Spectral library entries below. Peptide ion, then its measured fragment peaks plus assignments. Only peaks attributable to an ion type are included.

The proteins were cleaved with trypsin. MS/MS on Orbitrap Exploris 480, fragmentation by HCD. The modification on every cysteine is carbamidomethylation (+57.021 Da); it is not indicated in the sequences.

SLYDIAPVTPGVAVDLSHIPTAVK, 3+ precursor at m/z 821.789
110.070 15 immonium H
129.101 37 y1-H2O
136.075 100 immonium Y
141.101 10 AP-CO internal
147.112 24 y1
155.080 10 PG internal
169.096 17 AP internal
169.132 38 PV-CO internal
173.127 67 a2
185.127 11 IA internal
197.127 65 PV internal
201.122 74 b2
229.116 22 DI internal
254.148 22 PGV internal
268.164 10 APV internal
279.095 25 YD internal
298.174 41 PVT internal
325.184 13 PGVA internal
364.183 12 b3
392.177 23 LYD internal
461.199 16 b4-H2O
479.209 43 b4
515.315 54 y5
752.425 47 y15++
752.924 50 y15++ isotope
802.944 19 y16++
852.473 9 y17++
901.008 20 y18++
965.563 10 y9
1080.601 18 y10
1179.659 17 y11
1250.693 25 y12
1503.840 52 y15
Chance of being right: 0.99